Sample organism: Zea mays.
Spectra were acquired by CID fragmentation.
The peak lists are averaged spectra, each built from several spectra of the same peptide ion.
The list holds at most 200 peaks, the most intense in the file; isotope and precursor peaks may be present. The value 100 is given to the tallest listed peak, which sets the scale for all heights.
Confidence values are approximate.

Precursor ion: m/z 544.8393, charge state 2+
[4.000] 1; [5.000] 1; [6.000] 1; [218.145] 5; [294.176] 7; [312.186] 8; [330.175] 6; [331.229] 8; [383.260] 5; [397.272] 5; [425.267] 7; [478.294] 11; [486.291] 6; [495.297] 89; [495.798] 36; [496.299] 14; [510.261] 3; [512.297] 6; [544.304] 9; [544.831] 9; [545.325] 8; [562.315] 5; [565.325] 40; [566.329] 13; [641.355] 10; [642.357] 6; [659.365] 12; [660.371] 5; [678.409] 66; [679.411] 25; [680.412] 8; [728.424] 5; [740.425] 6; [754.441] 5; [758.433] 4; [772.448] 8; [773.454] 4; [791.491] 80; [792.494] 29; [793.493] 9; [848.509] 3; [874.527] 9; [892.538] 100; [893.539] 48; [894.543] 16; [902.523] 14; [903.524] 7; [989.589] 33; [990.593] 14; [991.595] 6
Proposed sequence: VPTLLSFLAK
ID confidence: high, 99%
Other possibilities: none close
Monoisotopic mass: 1087.6641 Da; Residues the ladder does not order: A9-K10
Peak labels: 892.538 y8, 495.297 y9^2+, 791.491 y7, 678.409 y6, 893.539 y8 M+1, 565.325 y5, 495.798 y9^2+ M+1, 989.589 y9, 792.494 y7 M+1, 679.411 y6 M+1, 894.543 y8 M+2, 496.299 y9^2+ M+2, 990.593 y9 M+1, 566.329 y5 M+1, 659.365 internal-PTLLSF, 478.294 y4, 544.831 precursor^2+, 874.527 y8-H2O, 793.493 y7 M+2, 312.186 internal-PTL, 545.325 precursor^2+ M+1, 680.412 y6 M+2, 331.229 y3, 425.267 internal-PTLL, 294.176 internal-PTL-H2O, 740.425 b7-H2O, 991.595 y9 M+2, 486.291 y9-H2O^2+, 512.297 internal-PTLLS, 660.371 internal-PTLLSF M+1, 218.145 y2, 758.433 b7